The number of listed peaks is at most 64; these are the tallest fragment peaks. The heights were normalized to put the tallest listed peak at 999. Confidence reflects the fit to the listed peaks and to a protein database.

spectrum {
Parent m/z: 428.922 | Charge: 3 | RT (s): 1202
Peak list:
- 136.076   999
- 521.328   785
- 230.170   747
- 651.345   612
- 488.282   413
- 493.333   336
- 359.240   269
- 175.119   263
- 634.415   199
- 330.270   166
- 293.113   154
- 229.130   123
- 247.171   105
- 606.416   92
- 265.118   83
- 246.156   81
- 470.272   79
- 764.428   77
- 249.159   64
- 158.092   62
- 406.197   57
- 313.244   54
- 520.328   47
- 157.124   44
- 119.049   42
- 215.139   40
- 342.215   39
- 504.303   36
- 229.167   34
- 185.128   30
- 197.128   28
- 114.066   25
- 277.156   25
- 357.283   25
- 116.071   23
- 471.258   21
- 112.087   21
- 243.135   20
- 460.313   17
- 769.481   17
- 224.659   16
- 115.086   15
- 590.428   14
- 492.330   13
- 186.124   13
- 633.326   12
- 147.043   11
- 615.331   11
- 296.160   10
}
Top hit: K[+229.1629]YLYEIAR
Posterior probability: 0.90
Lower-ranked matches: [+229.1629]-KYLYEIAR, 0.05
Modified residues: a TMT 6/10/11-plex tag on K1 | Elemental formula: C58[13C]4H98N13[15N]O15 | Theoretical neutral mass: 1283.7441 Da | Share of listed intensity explained: 91% | Bonds covered: 6 of 7 | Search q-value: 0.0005 | Neutral mass: 1283.744 Da
Peak labels (top candidate): 136.076 -> immonium Y; 521.328 -> b2; 230.170 -> cleaved tag; 651.345 -> y5; 488.282 -> y4; 493.333 -> a2; 359.240 -> y3; 175.119 -> y1; 634.415 -> b3; 330.270 -> a1; 293.113 -> internal YE; 229.130 -> y2-NH3; 606.416 -> a3; 265.118 -> internal YE-CO; 246.156 -> y2; 470.272 -> y4-H2O; 764.428 -> y6; 249.159 -> internal YL-CO; 158.092 -> y1-NH3; 406.197 -> internal LYE; 215.139 -> internal EI-CO; 342.215 -> y3-NH3; 504.303 -> b2-NH3; 185.128 -> internal IA; 277.156 -> internal YL; 471.258 -> y4-NH3; 112.087 -> immonium R-NH3; 243.135 -> internal EI

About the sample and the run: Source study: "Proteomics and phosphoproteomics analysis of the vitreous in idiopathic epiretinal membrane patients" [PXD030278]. The sample was prepared from Homo sapiens. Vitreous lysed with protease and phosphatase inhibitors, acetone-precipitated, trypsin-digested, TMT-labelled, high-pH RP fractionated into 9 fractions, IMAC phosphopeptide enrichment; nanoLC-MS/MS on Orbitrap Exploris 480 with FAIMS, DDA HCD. The sample: material: vitreous humor. The proteins underwent trypsin digestion. Mass spectrometer Orbitrap Exploris 480, fragmentation HCD.